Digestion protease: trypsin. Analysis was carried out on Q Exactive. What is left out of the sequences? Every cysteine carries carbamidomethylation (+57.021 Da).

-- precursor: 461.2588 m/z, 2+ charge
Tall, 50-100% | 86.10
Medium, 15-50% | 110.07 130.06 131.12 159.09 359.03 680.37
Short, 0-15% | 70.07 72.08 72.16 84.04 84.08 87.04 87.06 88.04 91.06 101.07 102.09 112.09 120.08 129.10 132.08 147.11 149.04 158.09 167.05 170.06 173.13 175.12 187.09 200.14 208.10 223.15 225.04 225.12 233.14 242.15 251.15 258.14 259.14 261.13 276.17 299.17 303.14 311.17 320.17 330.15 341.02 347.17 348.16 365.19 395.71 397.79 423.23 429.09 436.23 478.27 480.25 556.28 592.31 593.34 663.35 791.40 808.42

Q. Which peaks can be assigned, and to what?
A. y1 +R = 175.12, y2 +T = 276.17, y3 +F = 423.23, y4 +G = 480.25, y5 +L = 593.34, y6 +S = 680.37, b2 +LQ = 242.15, y1-NH3 = 158.09, y2-NH3 = 259.14, y7-NH3 = 791.40, y7-H2O++ = 395.71, b2-NH3 = 225.12, b3-H2O = 311.17, internal SLG = 258.14, imm. Q-NH3 = 84.04, imm. L/I = 86.10, imm. Q = 101.07, imm. R-NH3 = 112.09, imm. F = 120.08

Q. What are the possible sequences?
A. LQSLGFTR (confidence 99%)

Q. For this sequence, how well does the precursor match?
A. A theoretical m/z of 461.2613 puts the error at -5.3 ppm.